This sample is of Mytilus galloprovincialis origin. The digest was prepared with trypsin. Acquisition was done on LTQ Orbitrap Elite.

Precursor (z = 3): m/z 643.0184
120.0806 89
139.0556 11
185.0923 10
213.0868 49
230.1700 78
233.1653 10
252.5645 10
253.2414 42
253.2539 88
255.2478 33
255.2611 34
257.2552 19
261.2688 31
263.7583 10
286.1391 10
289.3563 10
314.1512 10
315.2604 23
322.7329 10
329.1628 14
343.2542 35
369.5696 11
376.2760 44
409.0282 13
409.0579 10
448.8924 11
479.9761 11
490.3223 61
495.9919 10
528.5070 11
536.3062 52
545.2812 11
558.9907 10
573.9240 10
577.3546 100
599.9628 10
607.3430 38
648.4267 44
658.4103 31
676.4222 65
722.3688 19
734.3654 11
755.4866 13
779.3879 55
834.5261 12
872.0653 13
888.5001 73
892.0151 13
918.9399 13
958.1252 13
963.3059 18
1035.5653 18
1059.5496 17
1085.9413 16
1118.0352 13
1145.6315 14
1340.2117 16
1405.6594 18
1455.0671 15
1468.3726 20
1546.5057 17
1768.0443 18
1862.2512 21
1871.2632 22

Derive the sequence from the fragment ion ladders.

Precursor neutral mass is 1926.033 Da (m/z 643.0184, charge state 3+).

y-ion ladder, read starting at the C-terminus, from H2O plus a proton (19.018):
y1 376.2760: +357.2582 = K(+229.16)
y2 536.3062: +160.0302 = C(+57.02)
y3 607.3430: +71.0368 = A
y4 722.3688: +115.0258 = D
y5 779.3879: +57.0191 = G
Between the last y ion and the whole peptide (MH+): 1147.65 = residues left unassigned

b series read N-terminus first; origin at a proton (1.007):
b1 343.2542: +342.2469 = L/I with the terminal +229.16
b2 490.3223: +147.0681 = F
b3 577.3546: +87.0323 = S
b4 676.4222: +99.0676 = V
b6 888.5001: +212.0779 = tentatively D + P, order unknown
b7 1035.5653: +147.0652 = F

The complement of y 779.3879 lies 113.09 from b 1035.5653: L/I

Together the steps give (tmt)-LFSV[212.0779 Da]FLGDAC(cam)K(tmt), with each open stretch written as its mass. Mass does not tell L from I, so L stands for either.

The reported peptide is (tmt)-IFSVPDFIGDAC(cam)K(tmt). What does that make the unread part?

PD accounts for the 212.0779 gap (calc. 212.080).
Peptide mass: 1926.033 Da (calculated).

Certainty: almost certain, 99%
Fragment annotation: 376.28 is y_1 +K(tmt) | 536.31 is y_2 +C(cam) | 607.34 is y_3 +A | 722.37 is y_4 +D | 779.39 is y_5 +G | 343.25 is b_1 +(tmt)-I | 490.32 is b_2 +F | 577.35 is b_3 +S | 676.42 is b_4 +V | 888.50 is b_6 +PD | 1035.57 is b_7 +F | 658.41 is b_4-H2O | 315.26 is a_1 | 648.43 is a_4 | 185.09 is int. PD-CO | 213.09 is int. PD | 286.14 is int. IGD | 120.08 is F immonium | 230.17 is tag ion